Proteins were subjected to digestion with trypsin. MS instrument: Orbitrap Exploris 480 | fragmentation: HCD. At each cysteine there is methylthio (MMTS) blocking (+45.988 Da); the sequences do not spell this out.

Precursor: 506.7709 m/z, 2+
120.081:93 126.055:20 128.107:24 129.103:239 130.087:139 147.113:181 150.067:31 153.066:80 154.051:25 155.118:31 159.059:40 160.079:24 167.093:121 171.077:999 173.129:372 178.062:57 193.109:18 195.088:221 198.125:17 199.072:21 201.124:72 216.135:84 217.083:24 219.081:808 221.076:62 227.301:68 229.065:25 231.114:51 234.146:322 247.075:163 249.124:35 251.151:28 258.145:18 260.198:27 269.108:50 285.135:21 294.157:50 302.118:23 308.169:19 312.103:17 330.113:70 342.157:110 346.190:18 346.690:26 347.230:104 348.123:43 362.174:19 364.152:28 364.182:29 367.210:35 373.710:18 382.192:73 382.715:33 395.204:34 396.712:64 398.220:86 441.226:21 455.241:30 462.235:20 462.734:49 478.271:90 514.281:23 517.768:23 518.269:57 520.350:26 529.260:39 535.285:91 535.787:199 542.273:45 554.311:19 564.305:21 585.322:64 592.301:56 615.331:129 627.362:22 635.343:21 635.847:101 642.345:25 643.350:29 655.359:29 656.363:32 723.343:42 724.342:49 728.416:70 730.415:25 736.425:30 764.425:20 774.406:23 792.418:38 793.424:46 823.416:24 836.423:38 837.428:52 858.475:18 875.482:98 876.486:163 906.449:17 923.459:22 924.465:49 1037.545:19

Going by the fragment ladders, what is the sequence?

At charge 2+, a precursor m/z of 506.7709 gives a neutral mass of 1011.527 Da.

y series read C-terminus first; origin at water plus a proton (19.018):
y1 147.113: +128.095 = K
y2 234.146: +87.033 = S
y3 347.230: +113.084 = L/I
y4 478.271: +131.041 = M
y5 615.331: +137.060 = H
y6 728.416: +113.085 = L/I
y7 875.482: +147.066 = F
What is left from the last y ion to MH+: 137.05 = H

b series, N-terminal end first, starting from the mass of a proton (1.007):
b2 285.135: +284.128 = a mass that would fit F + H
b3 398.220: +113.085 = L/I
b4 535.285: +137.065 = H

The peptide matched here is HFIHMLSK; its mass is calculated as 1011.532 Da. The masses do not tell L from I, so that choice is not read from the ladders.

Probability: 99%
Peak labels:
ion	m/z
imm(F)	120.081
y1-H2O	129.103
y1-NH3	130.087
y1	147.113
y2-H2O	216.135
y2	234.146
b2	285.135
y5²⁺	308.169
y3	347.230
internal IHM	382.192
b3	398.220
y4	478.271
internal FIHM	529.260
b4	535.285
y5	615.331
y6	728.416
y7	875.482